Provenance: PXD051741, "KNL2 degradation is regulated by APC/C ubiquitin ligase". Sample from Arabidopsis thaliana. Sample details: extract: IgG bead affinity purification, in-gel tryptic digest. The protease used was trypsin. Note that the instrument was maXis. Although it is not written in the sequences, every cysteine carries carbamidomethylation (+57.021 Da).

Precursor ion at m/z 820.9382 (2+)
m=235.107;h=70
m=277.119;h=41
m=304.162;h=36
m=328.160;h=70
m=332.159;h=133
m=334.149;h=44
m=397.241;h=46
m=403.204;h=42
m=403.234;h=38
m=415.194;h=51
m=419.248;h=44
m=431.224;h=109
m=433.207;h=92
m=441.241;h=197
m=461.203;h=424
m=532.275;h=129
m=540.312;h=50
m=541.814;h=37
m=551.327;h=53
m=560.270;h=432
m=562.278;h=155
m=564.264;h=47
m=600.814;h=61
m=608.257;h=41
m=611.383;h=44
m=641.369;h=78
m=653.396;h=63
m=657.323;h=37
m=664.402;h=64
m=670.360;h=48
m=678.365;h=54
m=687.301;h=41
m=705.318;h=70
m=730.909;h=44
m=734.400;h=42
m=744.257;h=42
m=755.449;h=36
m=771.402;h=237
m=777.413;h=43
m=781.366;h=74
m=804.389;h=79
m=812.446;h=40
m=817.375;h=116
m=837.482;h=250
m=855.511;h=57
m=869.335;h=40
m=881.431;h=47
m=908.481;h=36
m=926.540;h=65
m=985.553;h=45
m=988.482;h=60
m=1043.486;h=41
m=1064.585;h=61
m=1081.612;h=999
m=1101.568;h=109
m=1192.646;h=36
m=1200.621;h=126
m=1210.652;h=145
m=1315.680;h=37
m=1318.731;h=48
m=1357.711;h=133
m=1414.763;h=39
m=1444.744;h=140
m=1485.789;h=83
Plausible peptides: {"VPSFEPFPSLVLTAH": 0.99}
PTMs: none
Molecular formula: C79H117N17O21
Precursor mass error: +0.5 ppm
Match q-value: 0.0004
Precursor neutral mass: 1639.862 Da
Specificity: one end was not made by the enzyme
Matched peaks:
m/z 328.160: y_3
m/z 441.241: y_4
m/z 540.312: y_5
m/z 653.396: y_6
m/z 837.482: y_8
m/z 419.248: y_8++
m/z 1081.612: y_10
m/z 1210.652: y_11
m/z 1357.711: y_12
m/z 1444.744: y_13
m/z 771.402: y_14++
m/z 431.224: b_4
m/z 560.270: b_5
m/z 657.323: b_6
m/z 804.389: b_7
m/z 988.482: b_9
m/z 1101.568: b_10
m/z 1200.621: b_11
m/z 1414.763: b_13
m/z 1485.789: b_14
m/z 1192.646: y_11-H2O
m/z 670.360: y_12-H2O++
m/z 403.234: a_4
m/z 532.275: a_5
m/z 235.107: internal SF
m/z 277.119: internal FE
m/z 332.159: internal PSF
m/z 397.241: internal PSLV
m/z 461.203: internal PSFE
m/z 641.369: internal PFPSLV
m/z 705.318: internal PSFEPF